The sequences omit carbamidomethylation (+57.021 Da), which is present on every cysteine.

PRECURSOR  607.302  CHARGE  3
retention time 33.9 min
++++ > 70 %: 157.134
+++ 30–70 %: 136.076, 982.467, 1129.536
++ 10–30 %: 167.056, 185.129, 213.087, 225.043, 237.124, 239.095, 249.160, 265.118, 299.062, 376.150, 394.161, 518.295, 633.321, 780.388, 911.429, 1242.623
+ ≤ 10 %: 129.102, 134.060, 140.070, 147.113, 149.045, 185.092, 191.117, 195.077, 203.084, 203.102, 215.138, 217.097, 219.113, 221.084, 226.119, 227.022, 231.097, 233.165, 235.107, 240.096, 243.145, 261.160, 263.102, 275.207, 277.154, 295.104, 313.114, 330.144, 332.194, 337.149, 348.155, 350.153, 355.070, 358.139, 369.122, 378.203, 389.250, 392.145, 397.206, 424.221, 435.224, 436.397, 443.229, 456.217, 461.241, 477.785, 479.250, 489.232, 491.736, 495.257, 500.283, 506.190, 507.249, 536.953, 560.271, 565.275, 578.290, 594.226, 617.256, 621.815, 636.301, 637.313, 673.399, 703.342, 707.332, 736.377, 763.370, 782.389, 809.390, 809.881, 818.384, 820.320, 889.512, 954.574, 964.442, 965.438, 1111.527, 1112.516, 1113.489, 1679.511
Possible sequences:
* AIETYIFAMFDENKK (prob. 0.99)
Modified residues: none
Elemental formula: C84H126N18O25S
Calculated mass: 1818.8862 Da
Matched intensity: 73%
Backbone bonds with an ion: 12 of 14
Residues whose order the peaks leave open: A1-I2, E3-T4
Annotated peaks:
147.11: y1
275.21: y2
389.25: y3
518.30: y4
633.32: y5
780.39: y6
911.43: y7
456.22: y7²⁺
982.47: y8
491.74: y8²⁺
1129.54: y9
565.28: y9²⁺
1242.62: y10
621.82: y10²⁺
703.34: y11²⁺
818.38: y13²⁺
185.13: b2
578.29: b5
129.10: y1-H2O
500.28: y4-H2O
763.37: y6-NH3
964.44: y8-H2O
965.44: y8-NH3
1111.53: y9-H2O
1112.52: y9-NH3
809.39: y13-H2O²⁺
809.88: y13-NH3²⁺
397.21: b4-H2O
560.27: b5-H2O
157.13: a2
191.12: internal FA-CO
203.08: internal AM
203.10: internal ET-CO
213.09: internal ET-H2O
219.11: internal FA
231.10: internal ET
233.17: internal IF-CO
235.11: internal FD-CO
237.12: internal TY-CO
243.15: internal NK
249.16: internal YI-CO
261.16: internal IF
263.10: internal FD
265.12: internal TY
277.15: internal YI
332.19: internal IFA
350.15: internal FAM
376.15: internal ETY-H2O
378.20: internal TYI
392.15: internal FDE
394.16: internal ETY
424.22: internal YIF
495.26: internal YIFA
506.19: internal FDEN
507.25: internal IETY
136.08: Y immonium

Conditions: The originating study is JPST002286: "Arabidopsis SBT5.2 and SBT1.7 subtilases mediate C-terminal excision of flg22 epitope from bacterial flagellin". The sample: organism: Arabidopsis thaliana; strain: Columbia; material: native 2D gel piece of submerged culture medium; genotype: wild type; medium: B5 liquid medium with 1% sucrose; extract: in-gel Lys-C/trypsin digest; in-gel activity: highest active spot. Peptides were produced with trypsin as the protease. The peptide ions were fragmented by HCD; the mass spectrometer was Q Exactive.